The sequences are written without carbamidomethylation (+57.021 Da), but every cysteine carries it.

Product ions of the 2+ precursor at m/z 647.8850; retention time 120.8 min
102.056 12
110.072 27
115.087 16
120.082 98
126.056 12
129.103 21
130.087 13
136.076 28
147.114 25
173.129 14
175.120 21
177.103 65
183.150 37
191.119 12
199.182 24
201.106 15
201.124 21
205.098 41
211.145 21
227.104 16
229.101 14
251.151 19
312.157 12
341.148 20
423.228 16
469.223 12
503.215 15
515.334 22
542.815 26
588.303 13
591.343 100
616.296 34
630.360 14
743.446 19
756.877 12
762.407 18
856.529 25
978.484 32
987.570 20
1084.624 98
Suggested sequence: IPPMLLDQVIR (confidence 99%)
PTMs: none
Formula: C59H103N15O15S
Monoisotopic mass: 1293.7479 Da
Mass error: +5.8 ppm
Bond coverage: 8 of 10
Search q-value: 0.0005
Organism: Candida albicans
Observed mass: 1293.755 Da
Order taken from the database: Q8-I10
Fragment assignments:
| m/z | ion |
|---|---|
| 175.120 | y1 |
| 515.334 | y4 |
| 630.360 | y5 |
| 743.446 | y6 |
| 856.529 | y7 |
| 987.570 | y8 |
| 1084.624 | y9 |
| 542.815 | y9 2+ |
| 591.343 | y10 2+ |
| 211.145 | b2 |
| 183.150 | a2 |

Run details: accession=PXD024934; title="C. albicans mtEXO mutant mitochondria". Sample from Candida albicans. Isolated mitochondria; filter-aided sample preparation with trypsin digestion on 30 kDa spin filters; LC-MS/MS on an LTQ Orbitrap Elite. Sample conditions: material: isolated mitochondria; extract: FASP trypsin digest. Cleavage enzyme: trypsin. Fragmentation: HCD; instrument: LTQ Orbitrap Elite.